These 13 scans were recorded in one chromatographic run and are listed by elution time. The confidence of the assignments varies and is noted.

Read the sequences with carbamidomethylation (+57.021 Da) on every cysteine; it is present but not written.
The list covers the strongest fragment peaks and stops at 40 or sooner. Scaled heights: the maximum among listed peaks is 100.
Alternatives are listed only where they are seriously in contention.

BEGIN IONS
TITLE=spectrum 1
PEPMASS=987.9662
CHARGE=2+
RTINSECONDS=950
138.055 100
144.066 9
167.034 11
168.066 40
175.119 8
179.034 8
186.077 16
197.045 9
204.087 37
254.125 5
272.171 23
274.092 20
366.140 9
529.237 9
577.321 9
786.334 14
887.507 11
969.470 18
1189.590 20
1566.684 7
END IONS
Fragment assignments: {"175.119": "y1 +R", "272.171": "y2 +P", "577.321": "y5 +PAH", "1189.590": "y10", "529.237": "b4", "786.334": "b6 +QE", "1566.684": "b13", "254.125": "b2-NH3"}
Peptide call: NREEQEPVCQQPAHPR (90%)
Mass error: +2.7 ppm | Explained intensity: 25% | Backbone bonds with an ion: 6 of 15 | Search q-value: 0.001 | Taxon: Equus caballus | Precursor neutral mass: 1973.918 Da

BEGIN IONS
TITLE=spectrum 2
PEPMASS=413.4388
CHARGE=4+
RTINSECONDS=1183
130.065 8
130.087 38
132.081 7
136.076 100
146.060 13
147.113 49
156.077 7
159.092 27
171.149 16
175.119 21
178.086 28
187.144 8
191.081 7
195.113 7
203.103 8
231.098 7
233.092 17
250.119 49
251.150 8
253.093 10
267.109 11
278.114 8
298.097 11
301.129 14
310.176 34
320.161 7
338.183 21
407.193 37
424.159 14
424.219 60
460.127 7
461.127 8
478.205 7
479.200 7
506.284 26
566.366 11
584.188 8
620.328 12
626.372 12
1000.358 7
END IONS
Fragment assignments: {"147.113": "y1 +K", "310.176": "y2 +Y", "424.219": "y3 +N", "479.200": "b7²⁺", "130.087": "y1-NH3", "407.193": "y3-NH3", "203.103": "internal-TE-CO", "231.098": "internal-TE", "250.119": "internal-NY-CO", "253.093": "internal-HD", "278.114": "internal-NY", "298.097": "internal-CH", "424.159": "internal-HDNG", "136.076": "Y immonium", "159.092": "W immonium"}
Peptide call: KTEWCHDNGVNYK (90%)
Mass error: +0.3 ppm | Explained intensity: 61% | Backbone bonds with an ion: 4 of 12 | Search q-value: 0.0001 | Taxon: Equus caballus | Precursor neutral mass: 1649.726 Da

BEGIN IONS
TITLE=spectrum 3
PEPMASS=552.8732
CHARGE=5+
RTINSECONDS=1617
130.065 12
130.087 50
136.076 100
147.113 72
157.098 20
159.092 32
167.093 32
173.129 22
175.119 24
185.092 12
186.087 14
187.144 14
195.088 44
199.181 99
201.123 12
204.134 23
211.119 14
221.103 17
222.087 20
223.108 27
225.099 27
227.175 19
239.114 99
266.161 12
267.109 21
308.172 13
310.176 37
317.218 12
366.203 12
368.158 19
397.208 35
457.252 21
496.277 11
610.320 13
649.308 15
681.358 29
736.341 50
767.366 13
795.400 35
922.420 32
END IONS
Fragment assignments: {"147.113": "y1 +K", "310.176": "y2 +Y", "397.208": "y3 +S", "496.277": "y4 +V", "610.320": "y5 +N", "681.358": "y6 +A", "795.400": "y7 +N", "227.175": "b2 +LI", "130.087": "y1-NH3", "199.181": "a2", "186.087": "internal-NA", "211.119": "internal-TH-CO", "221.103": "internal-TH-H2O", "225.099": "internal-SH", "239.114": "internal-TH", "266.161": "internal-HK", "267.109": "internal-HE", "368.158": "internal-THE", "136.076": "Y immonium"}
Peptide call: LITHEESYSHKIEFNHNANVSYK (90%)
Mass error: -0.3 ppm | Explained intensity: 61% | Backbone bonds with an ion: 8 of 22 | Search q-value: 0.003 | Taxon: Equus caballus | Precursor neutral mass: 2759.330 Da

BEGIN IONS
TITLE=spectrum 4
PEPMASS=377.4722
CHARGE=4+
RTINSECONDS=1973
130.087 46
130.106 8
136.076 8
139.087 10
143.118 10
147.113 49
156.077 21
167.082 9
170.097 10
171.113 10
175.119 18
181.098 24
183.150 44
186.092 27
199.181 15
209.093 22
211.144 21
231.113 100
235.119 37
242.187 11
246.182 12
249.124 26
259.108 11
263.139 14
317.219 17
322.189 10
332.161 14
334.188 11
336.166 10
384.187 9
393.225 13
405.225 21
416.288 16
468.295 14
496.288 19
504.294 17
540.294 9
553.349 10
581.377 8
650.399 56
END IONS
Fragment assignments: {"147.113": "y1 +K", "246.182": "y2 +V", "317.219": "y3 +A", "416.288": "y4 +V", "553.349": "y5 +H", "650.399": "y6 +P", "130.087": "y1-NH3", "259.108": "b2-H2O", "249.124": "a2", "334.188": "internal-PHV", "405.225": "internal-PHVA", "504.294": "internal-PHVAV"}
Peptide call: EFEPLLKPHVAVK (99%)
Mass error: -0.6 ppm | Explained intensity: 36% | Backbone bonds with an ion: 6 of 12 | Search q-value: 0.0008 | Taxon: Equus caballus | Precursor neutral mass: 1505.860 Da

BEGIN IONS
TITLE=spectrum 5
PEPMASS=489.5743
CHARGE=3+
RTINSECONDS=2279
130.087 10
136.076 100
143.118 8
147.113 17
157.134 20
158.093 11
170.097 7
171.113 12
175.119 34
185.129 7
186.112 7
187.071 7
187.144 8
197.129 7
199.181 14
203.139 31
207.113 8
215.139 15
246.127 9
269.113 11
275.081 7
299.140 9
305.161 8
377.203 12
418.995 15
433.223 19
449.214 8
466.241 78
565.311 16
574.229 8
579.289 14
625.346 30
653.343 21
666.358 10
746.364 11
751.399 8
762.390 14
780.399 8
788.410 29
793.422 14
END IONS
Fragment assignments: {"175.119": "y1 +R", "466.241": "y4 +GSF", "565.311": "y5 +V", "666.358": "y6 +T", "780.399": "y7 +N", "171.113": "b2 +LG", "574.229": "b5 +ENC", "158.093": "y1-NH3", "305.161": "y2-NH3", "449.214": "y4-NH3", "762.390": "y7-H2O", "143.118": "a2"}
Peptide call: LGENCINTVGSFR (99%)
Mass error: +1.8 ppm | Explained intensity: 32% | Backbone bonds with an ion: 7 of 12 | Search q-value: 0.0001 | Taxon: Equus caballus | Precursor neutral mass: 1465.701 Da

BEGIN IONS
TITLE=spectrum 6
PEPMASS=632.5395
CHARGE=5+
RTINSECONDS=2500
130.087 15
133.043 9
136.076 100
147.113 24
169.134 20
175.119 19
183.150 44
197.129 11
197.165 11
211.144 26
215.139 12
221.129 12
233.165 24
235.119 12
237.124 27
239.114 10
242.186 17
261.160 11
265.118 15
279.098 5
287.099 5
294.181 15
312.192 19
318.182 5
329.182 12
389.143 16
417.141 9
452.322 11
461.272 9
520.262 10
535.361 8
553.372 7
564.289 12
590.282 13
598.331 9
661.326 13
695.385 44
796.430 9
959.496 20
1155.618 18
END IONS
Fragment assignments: {"147.113": "y1 +K", "461.272": "y4 +QSV", "598.331": "y5 +H", "695.385": "y6 +P", "796.430": "y7 +T", "959.496": "y8 +Y", "1155.618": "y10 +PV", "242.186": "b2 +KI", "452.322": "b4 +PI", "553.372": "b5 +T", "130.087": "y1-NH3", "535.361": "b5-H2O", "169.134": "internal-PV-CO", "183.150": "internal-IP-CO", "197.129": "internal-PV", "211.144": "internal-IP", "215.139": "internal-IT", "233.165": "internal-FL-CO", "235.119": "internal-PH", "237.124": "internal-TY-CO", "239.114": "internal-HT", "261.160": "internal-FL", "265.118": "internal-TY", "279.098": "internal-YD", "287.099": "internal-DNG", "294.181": "internal-PIT-H2O", "312.192": "internal-PIT", "318.182": "internal-GFL", "590.282": "internal-PITYD", "136.076": "Y immonium"}
Peptide call: KIPITYDNGFLFIHTDKPVYTPHQSVK (90%)
Mass error: +0.3 ppm | Explained intensity: 82% | Backbone bonds with an ion: 10 of 26 | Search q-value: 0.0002 | Taxon: Equus caballus | Precursor neutral mass: 3157.661 Da

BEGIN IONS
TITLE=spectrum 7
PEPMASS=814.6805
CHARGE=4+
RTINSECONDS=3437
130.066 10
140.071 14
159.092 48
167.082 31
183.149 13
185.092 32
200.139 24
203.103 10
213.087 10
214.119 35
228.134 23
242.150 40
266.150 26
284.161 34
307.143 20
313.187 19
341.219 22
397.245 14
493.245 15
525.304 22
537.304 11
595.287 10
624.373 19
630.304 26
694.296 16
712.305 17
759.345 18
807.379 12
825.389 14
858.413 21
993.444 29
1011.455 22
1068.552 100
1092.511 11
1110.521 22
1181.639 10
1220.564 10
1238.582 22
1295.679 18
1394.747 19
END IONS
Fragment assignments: {"307.143": "y2 +CK", "493.245": "y4 +SV", "630.304": "y5 +H", "759.345": "y6 +E", "858.413": "y7 +V", "1068.552": "y9 +PI", "1181.639": "y10 +L", "1295.679": "y11 +N", "1394.747": "y12 +V", "712.305": "b6", "825.389": "b7 +I", "1011.455": "b9 +GE", "1110.521": "b10 +V", "1238.582": "b11 +Q", "213.087": "b2-H2O", "694.296": "b6-H2O", "807.379": "b7-H2O", "993.444": "b9-H2O", "1092.511": "b10-H2O", "1220.564": "b11-H2O", "203.103": "a2", "167.082": "internal-PS-H2O", "185.092": "internal-PS", "200.139": "internal-VQ-CO", "214.119": "internal-VN", "228.134": "internal-VQ", "242.150": "internal-LQ", "266.150": "internal-PSV-H2O", "284.161": "internal-PSV", "313.187": "internal-VVN", "341.219": "internal-VLQ", "397.245": "internal-PSVL", "525.304": "internal-PSVLQ", "624.373": "internal-PSVLQV", "159.092": "W immonium"}
Peptide call: ETWTGHIGEVQPSVLQVVNLPIVEHSVCK (99%)
Mass error: +5.3 ppm | Explained intensity: 93% | Backbone bonds with an ion: 14 of 28 | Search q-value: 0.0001 | Taxon: Equus caballus | Precursor neutral mass: 3254.693 Da

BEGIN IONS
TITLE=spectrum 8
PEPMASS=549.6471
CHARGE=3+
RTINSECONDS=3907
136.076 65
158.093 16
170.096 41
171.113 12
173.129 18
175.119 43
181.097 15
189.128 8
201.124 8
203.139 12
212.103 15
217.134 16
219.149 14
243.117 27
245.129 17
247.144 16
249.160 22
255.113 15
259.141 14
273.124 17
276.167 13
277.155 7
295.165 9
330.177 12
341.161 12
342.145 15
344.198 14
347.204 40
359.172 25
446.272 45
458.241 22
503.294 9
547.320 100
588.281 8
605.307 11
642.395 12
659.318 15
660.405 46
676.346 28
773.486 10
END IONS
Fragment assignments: {"175.119": "y1 +R", "276.167": "y2 +T", "347.204": "y3 +A", "446.272": "y4 +V", "547.320": "y5 +T", "660.405": "y6 +L", "773.486": "y7 +L", "212.103": "b2 +NP", "359.172": "b3 +F", "458.241": "b4 +V", "605.307": "b5 +F", "676.346": "b6 +A", "158.093": "y1-NH3", "259.141": "y2-NH3", "330.177": "y3-NH3", "642.395": "y6-H2O", "341.161": "b3-H2O", "342.145": "b3-NH3", "588.281": "b5-NH3", "659.318": "b6-NH3", "171.113": "internal-VA", "173.129": "internal-TV-CO", "201.124": "internal-TV", "217.134": "internal-PF-CO", "219.149": "internal-FV-CO", "245.129": "internal-PF", "247.144": "internal-FV", "344.198": "internal-PFV"}
Peptide call: NPFVFAPTLLTVATR (99%)
Mass error: +0.2 ppm | Explained intensity: 71% | Backbone bonds with an ion: 12 of 14 | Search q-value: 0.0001 | Taxon: Equus caballus | Precursor neutral mass: 1645.919 Da

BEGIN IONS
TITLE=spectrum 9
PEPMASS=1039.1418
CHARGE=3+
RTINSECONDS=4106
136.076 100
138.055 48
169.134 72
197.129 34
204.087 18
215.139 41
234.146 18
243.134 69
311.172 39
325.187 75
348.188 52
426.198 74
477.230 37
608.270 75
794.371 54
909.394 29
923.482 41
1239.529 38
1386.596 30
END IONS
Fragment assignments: {"234.146": "y2 +SK", "348.188": "y3 +N", "477.230": "y4 +E", "608.270": "y5 +M", "794.371": "y7 +SV", "909.394": "y8 +D", "1239.529": "y11 +GCL", "1386.596": "y12 +F", "243.134": "b2 +EL", "923.482": "b8", "215.139": "a2", "169.134": "internal-PV-CO", "197.129": "internal-PV", "311.172": "internal-NPV", "325.187": "internal-PVQ", "426.198": "internal-PVND", "136.076": "Y immonium"}
Peptide call: ELLENPVQPVNDMSYFGCLDSVMENSK (90%)
Mass error: +1.7 ppm | Explained intensity: 93% | Backbone bonds with an ion: 10 of 26 | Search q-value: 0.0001 | Taxon: Equus caballus | Precursor neutral mass: 3114.404 Da

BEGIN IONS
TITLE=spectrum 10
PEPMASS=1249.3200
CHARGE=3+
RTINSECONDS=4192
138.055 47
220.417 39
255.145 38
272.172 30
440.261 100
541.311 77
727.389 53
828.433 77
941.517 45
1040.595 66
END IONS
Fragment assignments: {"272.172": "y2 +PR", "440.261": "y4 +PA", "541.311": "y5 +T", "727.389": "y6 +W", "828.433": "y7 +T", "941.517": "y8 +I", "1040.595": "y9 +V", "255.145": "y2-NH3"}
Peptide call: ATGVFTTLQSPGSIPPYNTEVTETTIVITWTPAPR (60%)
Precursor neutral mass: 3744.938 Da

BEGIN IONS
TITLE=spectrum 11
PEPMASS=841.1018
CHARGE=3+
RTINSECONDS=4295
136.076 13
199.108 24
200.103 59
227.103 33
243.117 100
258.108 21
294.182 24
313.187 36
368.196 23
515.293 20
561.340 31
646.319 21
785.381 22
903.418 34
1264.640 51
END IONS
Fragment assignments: {"294.182": "y2 +FK", "561.340": "y5 +GPL", "1264.640": "y11", "258.108": "b2 +QE", "646.319": "b5 +IFQ", "903.418": "b7 +EQ", "313.187": "internal-QLA"}
Peptide call: QEIFQEQLAAVPEFCGLGPLFK (90%)
Mass error: +4.5 ppm | Explained intensity: 43% | Backbone bonds with an ion: 6 of 21 | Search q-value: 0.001 | Precursor neutral mass: 2520.284 Da

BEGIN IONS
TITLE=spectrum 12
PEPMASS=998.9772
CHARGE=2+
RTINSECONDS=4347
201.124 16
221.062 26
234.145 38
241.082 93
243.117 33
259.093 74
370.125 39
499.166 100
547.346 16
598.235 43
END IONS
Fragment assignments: {"234.145": "y2 +SK", "547.346": "y5 +SLL", "241.082": "b2 +[-17.0265]-QE", "370.125": "b3 +E", "499.166": "b4 +E", "598.235": "b5 +V", "201.124": "internal-SL", "259.093": "internal-EE"}
Peptide call: [-17.0265]-QEEEVLEQGDFYSLLSK (90%)
Mass error: +4.3 ppm | Explained intensity: 88% | Backbone bonds with an ion: 6 of 16 | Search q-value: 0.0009 | Precursor neutral mass: 1995.940 Da

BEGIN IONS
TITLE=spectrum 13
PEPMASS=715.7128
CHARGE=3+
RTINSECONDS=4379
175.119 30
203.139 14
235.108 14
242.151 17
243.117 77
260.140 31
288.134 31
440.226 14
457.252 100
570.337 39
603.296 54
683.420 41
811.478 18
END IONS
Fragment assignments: {"175.119": "y1 +R", "457.252": "y4 +PAN", "570.337": "y5 +L", "683.420": "y6 +L", "811.478": "y7 +Q", "288.134": "b2 +TW", "440.226": "y4-NH3", "260.140": "a2", "235.108": "internal-FS", "242.151": "internal-LQ"}
Peptide call: TWWNQFSVTALQLLPANR (90%)
Mass error: -0.1 ppm | Explained intensity: 70% | Backbone bonds with an ion: 6 of 17 | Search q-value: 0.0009 | Taxon: Equus caballus | Precursor neutral mass: 2144.117 Da

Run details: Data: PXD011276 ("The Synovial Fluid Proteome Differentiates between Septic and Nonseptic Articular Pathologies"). The analysed material came from Equus caballus. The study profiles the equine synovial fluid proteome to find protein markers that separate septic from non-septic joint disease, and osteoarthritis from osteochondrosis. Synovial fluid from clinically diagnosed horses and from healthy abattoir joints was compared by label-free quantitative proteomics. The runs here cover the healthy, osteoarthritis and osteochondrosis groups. Sample details: material: synovial fluid; health: healthy; collection: post mortem, abattoir; extract: ProteoMiner low-abundance protein enrichment, on-bead tryptic digest. The proteins were cleaved with trypsin. Instrument for these spectra: Q Exactive.